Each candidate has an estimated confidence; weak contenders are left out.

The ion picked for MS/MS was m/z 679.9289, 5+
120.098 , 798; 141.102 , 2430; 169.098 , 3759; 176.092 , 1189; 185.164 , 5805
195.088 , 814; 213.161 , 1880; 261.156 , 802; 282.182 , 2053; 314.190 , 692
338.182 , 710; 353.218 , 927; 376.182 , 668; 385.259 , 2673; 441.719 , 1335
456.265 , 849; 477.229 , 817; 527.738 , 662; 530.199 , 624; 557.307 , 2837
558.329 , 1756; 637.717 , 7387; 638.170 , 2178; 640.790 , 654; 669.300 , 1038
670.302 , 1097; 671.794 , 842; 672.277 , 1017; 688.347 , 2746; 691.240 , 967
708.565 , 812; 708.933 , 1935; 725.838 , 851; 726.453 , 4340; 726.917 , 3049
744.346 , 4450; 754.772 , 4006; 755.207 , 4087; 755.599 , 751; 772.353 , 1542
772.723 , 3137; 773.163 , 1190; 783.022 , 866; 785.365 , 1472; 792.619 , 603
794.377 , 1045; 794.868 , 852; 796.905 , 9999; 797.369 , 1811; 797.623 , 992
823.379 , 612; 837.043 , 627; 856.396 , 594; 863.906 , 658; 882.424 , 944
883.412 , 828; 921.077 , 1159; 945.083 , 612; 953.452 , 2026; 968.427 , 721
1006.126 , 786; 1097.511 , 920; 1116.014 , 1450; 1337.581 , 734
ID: IVPALAAGGHYDPGNTHHHLGPEGDGHMGDLPR - 90%
Modified residues: none; Calculated monoisotopic mass: 3394.6014 Da; Measured neutral mass: 3394.608 Da
Ions assigned:
mz,ion
185.164,a2
744.346,y21^3+
557.307,y5
688.347,y6
385.259,y3
282.182,int PAL
213.161,b2
785.365,y15-H2O^2+
1116.014,y21^2+
441.719,y8^2+
794.377,y15^2+
669.300,y13^2+
882.424,y8
353.218,int PALA
725.838,y14^2+
1337.581,y13
527.738,y10^2+
640.790,y12^2+
837.043,y23^3+

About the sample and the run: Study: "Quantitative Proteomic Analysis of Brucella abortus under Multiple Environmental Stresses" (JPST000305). The sample was taken from Brucella abortus. Cells were washed, sonicated in lysis buffer, then proteins were reduced, alkylated and trypsin-digested in solution. Nano-LC C18, 195 min gradient, Q Exactive HF, data-dependent top-15 HCD, label-free quantification with Proteome Discoverer/SEQUEST. Enzyme used for proteolysis: trypsin.